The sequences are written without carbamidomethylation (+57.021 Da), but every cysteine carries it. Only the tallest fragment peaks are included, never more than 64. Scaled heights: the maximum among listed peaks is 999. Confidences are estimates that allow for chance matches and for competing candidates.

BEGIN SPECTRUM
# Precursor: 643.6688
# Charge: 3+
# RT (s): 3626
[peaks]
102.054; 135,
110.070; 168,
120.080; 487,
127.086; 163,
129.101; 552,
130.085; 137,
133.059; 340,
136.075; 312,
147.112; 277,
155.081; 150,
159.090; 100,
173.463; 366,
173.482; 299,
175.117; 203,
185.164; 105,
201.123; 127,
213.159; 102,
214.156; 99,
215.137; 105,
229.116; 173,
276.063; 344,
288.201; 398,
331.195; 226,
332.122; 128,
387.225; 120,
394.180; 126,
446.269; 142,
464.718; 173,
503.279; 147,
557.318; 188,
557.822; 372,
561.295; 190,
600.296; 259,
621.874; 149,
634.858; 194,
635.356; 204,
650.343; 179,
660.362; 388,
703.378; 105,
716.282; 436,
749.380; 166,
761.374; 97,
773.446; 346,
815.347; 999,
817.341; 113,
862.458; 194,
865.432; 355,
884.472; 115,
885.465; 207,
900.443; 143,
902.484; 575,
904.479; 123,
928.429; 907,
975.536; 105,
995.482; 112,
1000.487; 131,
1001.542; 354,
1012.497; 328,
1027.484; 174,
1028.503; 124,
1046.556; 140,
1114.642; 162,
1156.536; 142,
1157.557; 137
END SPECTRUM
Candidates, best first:
1) EERGDEVLVELVDNGKK, probability 99%
Precursor error: -0.3 ppm; Matched intensity: 42%; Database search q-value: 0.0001; Protein: Myosin-11-like isoform X1 (ROHU_015601, A0A498NNZ3); Protein's organism: Labeo rohita; Order not shown by the fragments: E1-E6, N14-K16
Identified fragments: 102.054 (a1); 129.101 (y1-H2O); 130.085 (y1-NH3); 147.112 (y1); 387.225 (y7++); 446.269 (y4); 464.718 (b8++); 557.822 (y10++); 561.295 (y5); 660.362 (y6); 716.282 (b6); 773.446 (y7); 815.347 (b7); 884.472 (y8-H2O); 885.465 (y8-NH3); 902.484 (y8); 928.429 (b8); 1114.642 (y10); 1156.536 (b10)

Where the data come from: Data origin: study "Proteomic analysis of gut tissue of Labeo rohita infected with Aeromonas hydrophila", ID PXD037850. Organism(s): Labeo rohita. Conditions of this sample: material: intestine tissue; treatment: vehicle (PBS injection); time: 48 hours post infection. The protein sample was treated with trypsin for digestion. Measured on Orbitrap Fusion (HCD).